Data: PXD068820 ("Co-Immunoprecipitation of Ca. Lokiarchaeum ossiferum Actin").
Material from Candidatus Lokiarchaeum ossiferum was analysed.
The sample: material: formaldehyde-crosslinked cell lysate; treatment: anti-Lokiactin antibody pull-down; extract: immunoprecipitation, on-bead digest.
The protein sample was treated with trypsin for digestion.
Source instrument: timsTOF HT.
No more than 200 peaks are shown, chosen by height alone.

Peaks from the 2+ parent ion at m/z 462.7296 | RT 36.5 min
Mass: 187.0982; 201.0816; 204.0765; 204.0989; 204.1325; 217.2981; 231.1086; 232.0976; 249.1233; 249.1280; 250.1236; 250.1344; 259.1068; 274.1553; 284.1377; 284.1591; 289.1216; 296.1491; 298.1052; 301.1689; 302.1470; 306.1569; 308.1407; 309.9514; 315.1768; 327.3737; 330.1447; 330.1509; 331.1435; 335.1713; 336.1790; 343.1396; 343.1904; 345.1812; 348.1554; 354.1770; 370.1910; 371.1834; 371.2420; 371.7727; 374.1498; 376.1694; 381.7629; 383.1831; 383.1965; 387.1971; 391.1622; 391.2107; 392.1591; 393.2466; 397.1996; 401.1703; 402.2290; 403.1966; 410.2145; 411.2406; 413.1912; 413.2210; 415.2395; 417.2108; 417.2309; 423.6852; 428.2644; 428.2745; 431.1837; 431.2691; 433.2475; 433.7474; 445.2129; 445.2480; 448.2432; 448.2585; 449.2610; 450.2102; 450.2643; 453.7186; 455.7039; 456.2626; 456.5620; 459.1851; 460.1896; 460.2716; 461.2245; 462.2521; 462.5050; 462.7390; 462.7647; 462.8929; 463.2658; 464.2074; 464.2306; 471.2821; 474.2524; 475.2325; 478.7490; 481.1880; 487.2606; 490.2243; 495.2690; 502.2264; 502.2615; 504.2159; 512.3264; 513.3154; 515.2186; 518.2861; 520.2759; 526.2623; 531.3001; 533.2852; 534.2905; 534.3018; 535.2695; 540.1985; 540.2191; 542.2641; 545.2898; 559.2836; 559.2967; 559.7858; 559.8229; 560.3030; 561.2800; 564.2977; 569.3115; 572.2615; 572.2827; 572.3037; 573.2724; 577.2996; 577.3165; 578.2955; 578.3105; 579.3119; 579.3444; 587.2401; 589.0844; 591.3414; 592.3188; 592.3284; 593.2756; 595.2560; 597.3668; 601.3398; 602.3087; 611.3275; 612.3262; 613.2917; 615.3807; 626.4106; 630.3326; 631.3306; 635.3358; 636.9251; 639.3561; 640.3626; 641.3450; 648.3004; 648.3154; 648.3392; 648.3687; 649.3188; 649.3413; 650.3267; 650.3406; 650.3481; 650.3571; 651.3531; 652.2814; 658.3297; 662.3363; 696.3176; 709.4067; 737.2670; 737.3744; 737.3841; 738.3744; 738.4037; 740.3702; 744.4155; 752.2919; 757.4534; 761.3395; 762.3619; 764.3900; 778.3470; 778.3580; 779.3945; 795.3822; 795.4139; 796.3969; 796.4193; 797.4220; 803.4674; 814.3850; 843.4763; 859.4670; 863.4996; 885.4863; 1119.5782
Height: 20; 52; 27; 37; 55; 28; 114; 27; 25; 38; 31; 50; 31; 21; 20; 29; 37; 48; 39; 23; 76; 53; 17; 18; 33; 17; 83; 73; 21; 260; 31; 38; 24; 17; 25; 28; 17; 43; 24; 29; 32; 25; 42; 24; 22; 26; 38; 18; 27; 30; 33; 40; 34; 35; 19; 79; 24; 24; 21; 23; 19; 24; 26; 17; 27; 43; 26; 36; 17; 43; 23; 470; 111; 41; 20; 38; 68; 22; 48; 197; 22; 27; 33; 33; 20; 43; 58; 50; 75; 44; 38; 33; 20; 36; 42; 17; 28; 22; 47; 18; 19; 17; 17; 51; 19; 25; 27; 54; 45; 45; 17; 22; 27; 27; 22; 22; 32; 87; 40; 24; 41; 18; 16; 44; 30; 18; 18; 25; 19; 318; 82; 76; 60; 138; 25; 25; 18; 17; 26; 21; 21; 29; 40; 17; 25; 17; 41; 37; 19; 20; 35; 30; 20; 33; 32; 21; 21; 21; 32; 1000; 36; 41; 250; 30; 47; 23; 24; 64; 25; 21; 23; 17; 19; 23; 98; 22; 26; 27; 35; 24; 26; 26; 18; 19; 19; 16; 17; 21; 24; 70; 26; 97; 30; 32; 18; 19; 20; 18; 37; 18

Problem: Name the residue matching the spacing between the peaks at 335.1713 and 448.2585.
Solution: Difference 113.0872, in line with leucine or isoleucine (L/I) (residue mass 113.0841).

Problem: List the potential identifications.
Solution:
#1 EFAELMGK [0.99]

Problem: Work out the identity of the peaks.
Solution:
  648.34 y6
  448.26 y4
  577.30 y5
  335.17 y3
  649.34 y6+i
  459.19 b4-H2O
  449.26 y4+i
  330.14 b3-H2O
  795.41 y7
  204.13 y2
  650.34 y6+2i
  559.30 y5-H2O
  453.72 precursor-H2O^2
  630.33 y6-H2O
  259.11 b2-H2O
  631.33 y6-H2O+i
  348.16 b3
  249.12 a2
  650.35 y6+2i
  460.19 b4-H2O+i
  450.26 y4+2i
  560.30 y5-H2O+i
  572.26 b5-H2O
  445.21 int(AELM)
  778.35 b7

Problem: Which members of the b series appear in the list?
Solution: b3 and b7.

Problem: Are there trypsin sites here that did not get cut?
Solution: None present.

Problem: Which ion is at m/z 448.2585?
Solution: m/z 448.2585 is due to y4, that is, the last 4 residues (LMGK), charge 1+.